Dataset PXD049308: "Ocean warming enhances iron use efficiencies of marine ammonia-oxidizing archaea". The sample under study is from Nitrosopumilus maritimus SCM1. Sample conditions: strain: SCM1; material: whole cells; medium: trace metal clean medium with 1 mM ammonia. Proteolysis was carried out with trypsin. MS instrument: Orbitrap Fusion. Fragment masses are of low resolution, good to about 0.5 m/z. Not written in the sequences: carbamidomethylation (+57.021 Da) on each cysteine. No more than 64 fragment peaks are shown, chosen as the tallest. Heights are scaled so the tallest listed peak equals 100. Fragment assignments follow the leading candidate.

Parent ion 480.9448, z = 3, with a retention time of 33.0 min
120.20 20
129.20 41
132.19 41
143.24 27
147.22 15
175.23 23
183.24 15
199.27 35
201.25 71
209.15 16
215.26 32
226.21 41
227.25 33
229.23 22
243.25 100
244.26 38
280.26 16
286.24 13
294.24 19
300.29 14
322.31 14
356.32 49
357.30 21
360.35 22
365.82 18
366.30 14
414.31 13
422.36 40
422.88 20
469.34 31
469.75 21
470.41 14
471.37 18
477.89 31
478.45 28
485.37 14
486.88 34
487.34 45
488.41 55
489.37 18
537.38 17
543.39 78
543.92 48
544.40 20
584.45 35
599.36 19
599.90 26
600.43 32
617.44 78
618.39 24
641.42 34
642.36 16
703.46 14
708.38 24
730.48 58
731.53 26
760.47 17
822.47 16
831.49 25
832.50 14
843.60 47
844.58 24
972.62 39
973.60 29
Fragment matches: 175.23 [y1 +R] | 360.35 [y3 +GK] | 488.41 [y4 +Q] | 617.44 [y5 +E] | 730.48 [y6 +L] | 365.82 [y6++] | 843.60 [y7 +L] | 422.36 [y7++] | 972.62 [y8 +E] | 486.88 [y8++] | 543.39 [y9++ +L] | 599.90 [y10++ +I] | 243.25 [b2 +NQ] | 469.34 [b4 +IL] | 286.24 [y2-NH3] | 471.37 [y4-NH3] | 215.26 [a2] | 356.32 [b3 or b6++] | 489.37 [y4 13C] | 618.39 [y5 13C] | 731.53 [y6 13C] | 844.58 [y7 13C] | 973.60 [y8 13C]
Peptide candidates:
1) NQILELLEQGKR, probability 0.99
Chemical formula: C62H109N19O20
Theoretical neutral mass: 1439.8096 Da
Precursor error: +2.0 ppm
Matched intensity: 46%
From protein: Exosome complex component Rrp42 (rrp42, A9A5D0)
Position in protein: 13-24
Organism: Nitrosopumilus maritimus
Order not shown by the fragments: N1-Q2, G10-K11